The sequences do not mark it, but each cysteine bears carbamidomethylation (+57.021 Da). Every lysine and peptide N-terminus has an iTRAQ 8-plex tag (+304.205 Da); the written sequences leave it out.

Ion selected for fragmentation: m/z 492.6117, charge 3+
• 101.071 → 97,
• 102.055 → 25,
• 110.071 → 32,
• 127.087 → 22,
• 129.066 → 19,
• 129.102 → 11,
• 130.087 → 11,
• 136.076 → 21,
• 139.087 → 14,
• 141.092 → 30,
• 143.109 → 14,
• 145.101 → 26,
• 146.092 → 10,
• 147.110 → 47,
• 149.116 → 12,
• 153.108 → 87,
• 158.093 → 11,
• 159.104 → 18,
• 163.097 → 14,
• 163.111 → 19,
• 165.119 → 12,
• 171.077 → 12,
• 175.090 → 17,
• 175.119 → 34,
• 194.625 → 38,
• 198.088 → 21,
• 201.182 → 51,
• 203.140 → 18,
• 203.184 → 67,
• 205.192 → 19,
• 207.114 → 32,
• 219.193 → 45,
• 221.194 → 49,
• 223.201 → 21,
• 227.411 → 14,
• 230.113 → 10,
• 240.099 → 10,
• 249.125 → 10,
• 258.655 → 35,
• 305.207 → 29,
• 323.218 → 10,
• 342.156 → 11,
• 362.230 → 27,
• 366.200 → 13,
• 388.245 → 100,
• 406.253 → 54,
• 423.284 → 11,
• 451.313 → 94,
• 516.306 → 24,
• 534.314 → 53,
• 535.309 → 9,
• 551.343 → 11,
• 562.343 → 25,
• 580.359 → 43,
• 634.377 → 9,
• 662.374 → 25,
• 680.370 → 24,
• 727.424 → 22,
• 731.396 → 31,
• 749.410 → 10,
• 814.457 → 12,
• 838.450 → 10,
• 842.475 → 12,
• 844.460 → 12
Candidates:
  TQQSFEK: firm, 99%
Modifications: only the fixed ones
Calculated mass: 1474.8241 Da
Share of listed intensity explained: 30%
Bonds covered: 6 of 6
Precursor neutral mass: 1474.813 Da
Stretches of unproven order: none
Peak annotations:
• 101.071 → 97 Imm-Q,
• 102.055 → 25 Imm-E,
• 110.071 → 32 none,
• 127.087 → 22 none,
• 129.066 → 19 none,
• 129.102 → 11 none,
• 130.087 → 11 none,
• 136.076 → 21 none,
• 139.087 → 14 none,
• 141.092 → 30 none,
• 143.109 → 14 none,
• 145.101 → 26 none,
• 146.092 → 10 none,
• 147.110 → 47 none,
• 149.116 → 12 none,
• 153.108 → 87 none,
• 158.093 → 11 none,
• 159.104 → 18 none,
• 163.097 → 14 none,
• 163.111 → 19 none,
• 165.119 → 12 none,
• 171.077 → 12 none,
• 175.090 → 17 none,
• 175.119 → 34 none,
• 194.625 → 38 none,
• 198.088 → 21 none,
• 201.182 → 51 none,
• 203.140 → 18 none,
• 203.184 → 67 none,
• 205.192 → 19 none,
• 207.114 → 32 none,
• 219.193 → 45 none,
• 221.194 → 49 none,
• 223.201 → 21 none,
• 227.411 → 14 none,
• 230.113 → 10 none,
• 240.099 → 10 none,
• 249.125 → 10 none,
• 258.655 → 35 none,
• 305.207 → 29 none,
• 323.218 → 10 none,
• 342.156 → 11 none,
• 362.230 → 27 none,
• 366.200 → 13 none,
• 388.245 → 100 none,
• 406.253 → 54 b1,
• 423.284 → 11 none,
• 451.313 → 94 y1,
• 516.306 → 24 b2-H2O,
• 534.314 → 53 b2,
• 535.309 → 9 none,
• 551.343 → 11 none,
• 562.343 → 25 y2-H2O,
• 580.359 → 43 y2,
• 634.377 → 9 a3,
• 662.374 → 25 b3,
• 680.370 → 24 none,
• 727.424 → 22 y3,
• 731.396 → 31 b4-H2O,
• 749.410 → 10 b4,
• 814.457 → 12 y4,
• 838.450 → 10 none,
• 842.475 → 12 none,
• 844.460 → 12 none

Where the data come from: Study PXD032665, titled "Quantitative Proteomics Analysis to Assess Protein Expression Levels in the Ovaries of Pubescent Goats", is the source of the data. Sample origin: Capra hircus. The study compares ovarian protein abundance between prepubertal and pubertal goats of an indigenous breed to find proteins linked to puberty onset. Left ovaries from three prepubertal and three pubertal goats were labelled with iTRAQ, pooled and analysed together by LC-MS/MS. The sample: strain: Anhui white goat; material: ovary; itraq mix: prepubertal and pubertal ovaries. For digestion, trypsin was used. The experiment used Q Exactive HF as its mass spectrometer.